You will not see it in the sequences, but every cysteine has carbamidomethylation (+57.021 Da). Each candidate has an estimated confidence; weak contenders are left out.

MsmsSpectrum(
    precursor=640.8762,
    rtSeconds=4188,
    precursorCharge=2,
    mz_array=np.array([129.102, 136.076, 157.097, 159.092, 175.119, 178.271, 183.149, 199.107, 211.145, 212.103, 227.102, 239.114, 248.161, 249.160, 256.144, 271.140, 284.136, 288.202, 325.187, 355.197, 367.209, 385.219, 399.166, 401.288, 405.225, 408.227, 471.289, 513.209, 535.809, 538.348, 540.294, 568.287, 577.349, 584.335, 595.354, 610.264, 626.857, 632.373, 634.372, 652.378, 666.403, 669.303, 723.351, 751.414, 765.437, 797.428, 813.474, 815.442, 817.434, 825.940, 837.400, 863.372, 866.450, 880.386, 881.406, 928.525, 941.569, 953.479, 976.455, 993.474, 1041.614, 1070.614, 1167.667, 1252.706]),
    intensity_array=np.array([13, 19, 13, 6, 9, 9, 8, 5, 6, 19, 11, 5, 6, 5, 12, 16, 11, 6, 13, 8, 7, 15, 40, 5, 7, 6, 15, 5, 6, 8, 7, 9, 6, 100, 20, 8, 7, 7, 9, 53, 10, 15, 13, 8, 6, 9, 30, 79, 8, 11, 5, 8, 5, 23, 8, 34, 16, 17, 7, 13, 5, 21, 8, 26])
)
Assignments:
ion	m/z
y1 +R	175.12
y2 +L	288.20
y3 +I	401.29
y4 +H	538.35
y5 +Q	666.40
y6 +F	813.47
y7 +K	941.57
y7++	471.29
y8 +E	1070.61
y8++	535.81
y9 +P	1167.67
y9++	584.34
b2 +IP	211.15
a2	183.15
prec-NH3++	632.37
int. PEK	355.20
Top candidate: IPEKFQHILR - 0.99
Theoretical neutral mass: 1279.7401 Da; Precursor error: -1.8 ppm; Intensity explained: 28%; Bond coverage: 9 of 9; Residues whose order the peaks leave open: none

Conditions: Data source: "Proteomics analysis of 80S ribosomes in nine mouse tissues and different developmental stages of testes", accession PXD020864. organism=Mus musculus. The peptides result from digestion with trypsin. Instrument and fragmentation method: Orbitrap Fusion Lumos, HCD.